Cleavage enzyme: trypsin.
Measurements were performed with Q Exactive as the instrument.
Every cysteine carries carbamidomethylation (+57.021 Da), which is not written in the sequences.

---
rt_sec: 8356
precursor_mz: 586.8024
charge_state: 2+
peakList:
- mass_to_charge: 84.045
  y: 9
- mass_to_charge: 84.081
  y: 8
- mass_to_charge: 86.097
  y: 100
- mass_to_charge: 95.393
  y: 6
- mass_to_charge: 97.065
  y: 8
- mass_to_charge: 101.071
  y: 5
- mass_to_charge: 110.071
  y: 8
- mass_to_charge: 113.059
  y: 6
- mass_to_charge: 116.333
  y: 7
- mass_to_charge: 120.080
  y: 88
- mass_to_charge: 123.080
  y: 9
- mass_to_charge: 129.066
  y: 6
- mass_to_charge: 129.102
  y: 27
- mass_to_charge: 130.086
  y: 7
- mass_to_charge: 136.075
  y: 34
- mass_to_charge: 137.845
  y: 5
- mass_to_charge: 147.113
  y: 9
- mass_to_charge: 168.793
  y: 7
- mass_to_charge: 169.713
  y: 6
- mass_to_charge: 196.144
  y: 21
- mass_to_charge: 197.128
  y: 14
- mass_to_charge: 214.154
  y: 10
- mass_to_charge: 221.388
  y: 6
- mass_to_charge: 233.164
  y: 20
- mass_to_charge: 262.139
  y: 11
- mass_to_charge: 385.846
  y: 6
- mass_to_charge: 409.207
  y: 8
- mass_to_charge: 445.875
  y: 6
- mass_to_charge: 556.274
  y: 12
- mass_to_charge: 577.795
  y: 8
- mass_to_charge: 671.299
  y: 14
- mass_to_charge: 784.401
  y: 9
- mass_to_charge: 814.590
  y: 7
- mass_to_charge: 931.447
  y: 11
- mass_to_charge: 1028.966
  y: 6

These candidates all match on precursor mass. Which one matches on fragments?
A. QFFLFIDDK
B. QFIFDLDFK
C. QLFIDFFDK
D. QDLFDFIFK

C; QLFIDFFDK. b and y ions that find a matching peak: 2 for A, 3 for B, 6 for C and 1 for D.

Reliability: 99%
Fragment assignments: immonium Q-NH3 at 84.045 | immonium K-NH3 at 84.081 | immonium L/I at 86.097 | a1 at 101.071 | immonium F at 120.080 | y1-H2O at 129.102 | y1-NH3 at 130.086 | y1 at 147.113 | a2 at 214.154 | y2 at 262.139 | y3 at 409.207 | y4 at 556.274 | precursor-H2O²⁺ at 577.795 | y5 at 671.299 | y7 at 931.447